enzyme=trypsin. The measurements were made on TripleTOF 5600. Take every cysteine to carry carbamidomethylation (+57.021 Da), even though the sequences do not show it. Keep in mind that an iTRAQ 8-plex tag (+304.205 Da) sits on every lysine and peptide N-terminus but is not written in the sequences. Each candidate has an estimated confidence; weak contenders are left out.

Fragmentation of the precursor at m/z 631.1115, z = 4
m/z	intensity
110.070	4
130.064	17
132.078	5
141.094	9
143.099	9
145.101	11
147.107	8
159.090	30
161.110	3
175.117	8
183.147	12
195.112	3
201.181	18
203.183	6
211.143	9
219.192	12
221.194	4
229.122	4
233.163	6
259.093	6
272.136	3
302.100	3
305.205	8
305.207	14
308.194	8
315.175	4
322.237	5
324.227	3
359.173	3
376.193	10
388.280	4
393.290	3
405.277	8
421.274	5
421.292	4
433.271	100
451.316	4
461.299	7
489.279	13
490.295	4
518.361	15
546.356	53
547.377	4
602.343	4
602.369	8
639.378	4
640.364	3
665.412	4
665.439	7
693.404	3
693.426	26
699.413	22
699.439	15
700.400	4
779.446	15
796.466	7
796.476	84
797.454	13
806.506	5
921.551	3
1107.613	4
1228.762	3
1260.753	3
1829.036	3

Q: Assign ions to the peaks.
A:
175.12: y1 +R
376.19: y3 +SN
489.28: y4 +L
602.37: y5 +I
699.41: y6 +P
796.47: y7 +P
1228.76: y8 +K
1829.04: y13
433.27: b1 +Q
546.36: b2 +L
693.43: b3 +F
806.51: b4 +I
921.55: b5 +D
1107.61: b7 +GE
272.14: y2-NH3
359.17: y3-NH3
779.45: y7-NH3
405.28: a1
518.36: a2
665.44: a3
183.15: int PI-CO
195.11: int PP
211.14: int PI
302.10: int DGE
308.19: int PPI
324.23: int PIL
159.09: immonium W

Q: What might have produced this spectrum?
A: QLFIDGEWKPPILSNR
How sure: 99%

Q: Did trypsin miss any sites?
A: None were missed.

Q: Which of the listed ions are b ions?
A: b1, b2, b3, b4, b5 and b7.